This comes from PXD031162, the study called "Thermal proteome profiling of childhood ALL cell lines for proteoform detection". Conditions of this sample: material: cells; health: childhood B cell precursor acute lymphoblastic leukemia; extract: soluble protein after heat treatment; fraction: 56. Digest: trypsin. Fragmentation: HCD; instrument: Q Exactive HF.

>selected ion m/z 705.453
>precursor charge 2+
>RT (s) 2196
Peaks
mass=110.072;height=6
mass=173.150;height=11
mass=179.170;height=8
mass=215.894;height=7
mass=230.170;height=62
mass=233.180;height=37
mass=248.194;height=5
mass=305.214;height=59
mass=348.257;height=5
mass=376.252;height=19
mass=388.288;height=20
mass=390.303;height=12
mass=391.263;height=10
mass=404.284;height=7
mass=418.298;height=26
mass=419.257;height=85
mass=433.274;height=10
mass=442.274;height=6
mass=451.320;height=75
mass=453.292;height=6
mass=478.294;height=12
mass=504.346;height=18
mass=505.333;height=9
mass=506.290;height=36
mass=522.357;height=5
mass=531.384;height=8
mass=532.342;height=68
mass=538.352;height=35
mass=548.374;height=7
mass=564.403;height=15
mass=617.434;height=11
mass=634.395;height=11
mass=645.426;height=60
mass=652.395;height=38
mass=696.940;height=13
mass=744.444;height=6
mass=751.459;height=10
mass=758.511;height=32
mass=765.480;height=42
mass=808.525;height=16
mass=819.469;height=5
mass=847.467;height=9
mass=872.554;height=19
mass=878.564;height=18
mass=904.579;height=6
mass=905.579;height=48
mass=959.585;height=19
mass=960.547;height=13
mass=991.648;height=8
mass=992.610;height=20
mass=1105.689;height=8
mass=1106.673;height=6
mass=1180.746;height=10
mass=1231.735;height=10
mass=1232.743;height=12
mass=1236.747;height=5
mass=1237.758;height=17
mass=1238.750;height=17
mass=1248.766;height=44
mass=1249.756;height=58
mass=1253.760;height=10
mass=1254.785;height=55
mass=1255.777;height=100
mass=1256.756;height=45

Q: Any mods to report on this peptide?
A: Yes. Present: a TMTpro tag on the N-terminus and a TMTpro tag on K7.

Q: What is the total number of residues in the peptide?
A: The peptide is 7 residues long.

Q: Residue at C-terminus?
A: K, lysine.

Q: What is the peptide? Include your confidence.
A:
1) [TMTpro]-NLILNSK[TMTpro]: almost certain

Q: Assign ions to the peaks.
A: {"intact tag": 305.21, "a1": 391.26, "b1": 419.26, "y1": 451.32, "a2": 504.35, "b2": 532.34, "y2": 538.35, "a3": 617.43, "b3": 645.43, "y3": 652.40, "parent-NH3 2+": 696.94, "b4": 758.51, "y4": 765.48, "b5": 872.55, "y5": 878.56, "b6": 959.59, "y6": 991.65}

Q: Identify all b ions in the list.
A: b1, b2, b3, b4, b5 and b6.

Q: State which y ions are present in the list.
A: y1, y2, y3, y4, y5 and y6.

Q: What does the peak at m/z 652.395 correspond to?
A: m/z 652.395 = y3; the last 3 residues (NSK), charge 1+.